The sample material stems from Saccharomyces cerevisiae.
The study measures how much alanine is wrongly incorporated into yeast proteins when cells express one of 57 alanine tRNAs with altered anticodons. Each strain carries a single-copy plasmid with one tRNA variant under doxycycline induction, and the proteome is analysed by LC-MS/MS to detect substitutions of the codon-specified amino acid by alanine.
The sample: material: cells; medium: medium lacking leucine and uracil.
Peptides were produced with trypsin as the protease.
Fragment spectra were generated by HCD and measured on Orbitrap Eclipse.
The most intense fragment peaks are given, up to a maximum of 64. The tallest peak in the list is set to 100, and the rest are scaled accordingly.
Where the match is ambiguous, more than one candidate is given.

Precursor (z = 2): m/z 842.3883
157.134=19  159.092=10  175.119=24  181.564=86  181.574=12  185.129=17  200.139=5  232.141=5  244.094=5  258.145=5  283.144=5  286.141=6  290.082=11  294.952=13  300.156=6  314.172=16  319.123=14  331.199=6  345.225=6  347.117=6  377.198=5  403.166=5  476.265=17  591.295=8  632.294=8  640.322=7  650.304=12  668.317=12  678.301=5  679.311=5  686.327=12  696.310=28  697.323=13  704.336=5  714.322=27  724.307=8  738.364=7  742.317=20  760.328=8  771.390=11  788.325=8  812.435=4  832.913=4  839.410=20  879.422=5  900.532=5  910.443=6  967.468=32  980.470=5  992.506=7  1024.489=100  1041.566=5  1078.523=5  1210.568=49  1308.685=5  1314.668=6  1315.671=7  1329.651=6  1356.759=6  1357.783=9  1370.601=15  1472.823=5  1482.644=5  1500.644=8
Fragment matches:
| m/z | ion |
|---|---|
| 1024.489 | y10+ |
| 1210.568 | y11+ |
| 967.468 | y9+ |
| 175.119 | y1+ |
| 839.410 | y7+ |
| 157.134 | a2+ |
| 185.129 | b2+ |
| 476.265 | y4+ |
| 314.172 | b3+ |
| 1370.601 | y12+ |
| 319.123 | internal C(cam)W-CO |
| 290.082 | internal EC(cam) |
| 159.092 | W immonium |
| 591.295 | y5+ |
| 738.364 | y6+ |
| 347.117 | internal C(cam)W |
| 910.443 | y8+ |
| 286.141 | internal DVA |
| 377.198 | y3+ |
| 403.166 | internal LEC(cam) |
Leading candidate: ALEC(cam)WGGATFDVAMR
Assignment confidence: 99%
Other contenders: n/a
Modifications: carbamidomethylation on C4 | Formula: C73H110N20O22S2 | Monoisotopic mass: 1682.7545 Da | Explained intensity: 47% | Bonds covered: 12 of 14 | Precursor neutral mass: 1682.762 Da | Specificity: one end was not made by the enzyme